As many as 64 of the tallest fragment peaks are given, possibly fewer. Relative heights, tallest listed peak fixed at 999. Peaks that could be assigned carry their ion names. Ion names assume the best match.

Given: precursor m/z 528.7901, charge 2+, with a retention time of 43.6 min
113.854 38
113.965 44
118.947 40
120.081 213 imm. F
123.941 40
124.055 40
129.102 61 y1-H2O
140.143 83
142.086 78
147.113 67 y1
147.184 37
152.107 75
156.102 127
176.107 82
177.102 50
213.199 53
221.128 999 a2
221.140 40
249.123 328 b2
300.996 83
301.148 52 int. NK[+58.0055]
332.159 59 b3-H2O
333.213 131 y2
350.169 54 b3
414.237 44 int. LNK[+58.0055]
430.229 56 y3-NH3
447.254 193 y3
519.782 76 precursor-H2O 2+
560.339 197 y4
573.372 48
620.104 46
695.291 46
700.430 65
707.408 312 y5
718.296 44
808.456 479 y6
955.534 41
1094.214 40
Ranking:
#1 TFTFLNK[+58.0055]K [fair, 75%]
#2 something unlisted [speculative, 25%]

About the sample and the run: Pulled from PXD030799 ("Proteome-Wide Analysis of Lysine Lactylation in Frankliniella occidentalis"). The sample under study is from Frankliniella sp. BIOUG14947-G11. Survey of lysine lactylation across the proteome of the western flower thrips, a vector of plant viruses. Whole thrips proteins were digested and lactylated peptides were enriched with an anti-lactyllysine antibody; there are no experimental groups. The sample: material: whole insect; extract: anti-lactyllysine immunoaffinity enrichment. enzyme=trypsin. These are HCD spectra acquired on Q Exactive HF.